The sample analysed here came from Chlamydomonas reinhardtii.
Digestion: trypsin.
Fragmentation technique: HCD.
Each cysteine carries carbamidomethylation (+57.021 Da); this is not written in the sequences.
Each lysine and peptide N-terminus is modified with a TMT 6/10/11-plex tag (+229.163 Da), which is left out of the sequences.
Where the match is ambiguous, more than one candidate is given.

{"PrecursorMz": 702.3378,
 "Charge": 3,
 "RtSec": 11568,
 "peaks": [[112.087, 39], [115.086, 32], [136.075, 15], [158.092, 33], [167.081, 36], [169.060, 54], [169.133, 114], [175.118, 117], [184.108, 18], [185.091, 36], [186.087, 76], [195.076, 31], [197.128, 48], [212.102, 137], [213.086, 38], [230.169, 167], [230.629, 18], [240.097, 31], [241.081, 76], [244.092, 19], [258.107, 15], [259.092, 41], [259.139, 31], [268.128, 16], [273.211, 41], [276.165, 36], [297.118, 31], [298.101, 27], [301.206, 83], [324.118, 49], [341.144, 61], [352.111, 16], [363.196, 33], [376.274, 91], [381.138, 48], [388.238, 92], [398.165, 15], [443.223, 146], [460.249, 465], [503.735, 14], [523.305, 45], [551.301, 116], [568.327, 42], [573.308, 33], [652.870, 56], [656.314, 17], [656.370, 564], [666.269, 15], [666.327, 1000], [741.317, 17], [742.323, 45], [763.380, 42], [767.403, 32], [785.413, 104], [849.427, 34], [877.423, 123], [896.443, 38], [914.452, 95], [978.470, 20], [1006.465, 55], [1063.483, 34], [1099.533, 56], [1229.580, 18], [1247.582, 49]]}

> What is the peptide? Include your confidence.
1. ASYDPNEGQEEPVPSTR | very strong

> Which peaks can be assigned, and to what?
imm R-NH3 (112.087) | imm Y (136.075) | y1-NH3 (158.092) | internal-PS-H2O (167.081) | internal-PV-CO (169.133) | y1 (175.118) | internal-PN-CO (184.108) | internal-PS (185.091) | internal-GQ (186.087) | internal-PV (197.128) | internal-PN (212.102) | internal-DP (213.086) | cleaved tag (230.169) | y4^2 (230.629) | internal-QE-H2O (240.097) | internal-EE-H2O (241.081) | internal-NE (244.092) | internal-QE (258.107) | internal-EE (259.092) | y2-NH3 (259.139) | a1 (273.211) | y2 (276.165) | b1 (301.206) | internal-PNE (341.144) | y3 (363.196) | b2 (388.238) | internal-PNEG (398.165) | y4-NH3 (443.223) | y4 (460.249) | a3 (523.305) | b3 (551.301) | y6 (656.370) | b4 (666.327) | b5 (763.380) | y7-H2O (767.403) | y7 (785.413) | a6 (849.427) | b6 (877.423) | y8-H2O (896.443) | y8 (914.452) | a7 (978.470) | b7 (1006.465) | b8 (1063.483) | y10 (1099.533)

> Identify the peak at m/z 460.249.
m/z 460.249 is y4: the last 4 residues (PSTR), charge 1+.

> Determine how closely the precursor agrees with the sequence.
By calculation the m/z is 702.3377, which means an error of +0.2 ppm.